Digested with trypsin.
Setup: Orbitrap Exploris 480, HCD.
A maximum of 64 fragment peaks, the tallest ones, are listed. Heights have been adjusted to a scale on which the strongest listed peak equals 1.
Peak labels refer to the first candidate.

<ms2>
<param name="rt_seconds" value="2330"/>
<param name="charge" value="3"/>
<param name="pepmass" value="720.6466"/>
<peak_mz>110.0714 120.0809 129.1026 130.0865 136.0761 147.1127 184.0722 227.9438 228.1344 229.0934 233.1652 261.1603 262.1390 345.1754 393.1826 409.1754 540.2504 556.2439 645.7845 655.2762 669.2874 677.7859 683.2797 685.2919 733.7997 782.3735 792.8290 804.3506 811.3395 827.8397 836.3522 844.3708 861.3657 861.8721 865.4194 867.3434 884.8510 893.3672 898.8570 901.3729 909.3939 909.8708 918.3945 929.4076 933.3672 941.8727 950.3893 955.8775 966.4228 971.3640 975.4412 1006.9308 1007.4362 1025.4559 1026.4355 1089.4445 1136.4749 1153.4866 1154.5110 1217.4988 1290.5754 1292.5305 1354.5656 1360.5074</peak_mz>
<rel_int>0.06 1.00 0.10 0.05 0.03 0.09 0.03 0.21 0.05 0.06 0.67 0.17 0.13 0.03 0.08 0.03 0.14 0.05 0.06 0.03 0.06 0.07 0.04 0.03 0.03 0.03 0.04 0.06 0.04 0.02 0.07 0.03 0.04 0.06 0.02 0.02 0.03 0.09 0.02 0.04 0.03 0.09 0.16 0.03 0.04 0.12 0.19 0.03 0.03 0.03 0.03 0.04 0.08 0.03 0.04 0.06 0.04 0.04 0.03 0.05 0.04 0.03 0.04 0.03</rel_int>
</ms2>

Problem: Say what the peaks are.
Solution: 147.1127 = y1 +K, 262.1390 = y2 +D, 393.1826 = y3 +M, 540.2504 = y4 +F, 669.2874 = y5 +E, 782.3735 = y6 +L, 929.4076 = y7 +M[Oxidation], 1089.4445 = y8 +C[Carbamidomethyl], 1217.4988 = y9 +Q, 1354.5656 = y10 +H, 677.7859 = y10 2+, 792.8290 = y12 2+ +TE, 836.3522 = y13 2+ +S, 893.3672 = y14 2+ +N, 950.3893 = y15 2+ +N, 1006.9308 = y16 2+ +L, 261.1603 = b2 +FL, 129.1026 = y1-H2O, 130.0865 = y1-NH3, 865.4194 = y7-CH4SO, 645.7845 = y10-CH4SO 2+, 733.7997 = y11-NH3 2+, 804.3506 = y13-CH4SO 2+, 827.8397 = y13-NH3 2+, 861.3657 = y14-CH4SO 2+, 884.8510 = y14-NH3 2+, 918.3945 = y15-CH4SO 2+, 941.8727 = y15-NH3 2+, 233.1652 = a2, 228.1344 = internal-LN, 229.0934 = internal-NN, 110.0714 = imm H, 120.0809 = imm F, 861.8721 = y14-CH4SO 2+ isotope, 1007.4362 = y16 2+ isotope

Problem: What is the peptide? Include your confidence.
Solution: FLNNSTEHQC[Carbamidomethyl]M[Oxidation]LEFMDK
Probability: 98%

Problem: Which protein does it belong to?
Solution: Histamine N-methyltransferase (Hnmt, A0AAX6RA49, Heterocephalus glaber), residues 34 to 50.

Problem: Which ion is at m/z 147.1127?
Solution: You are looking at y1 at m/z 147.1127, which corresponds to the last residue (K), charge 1+.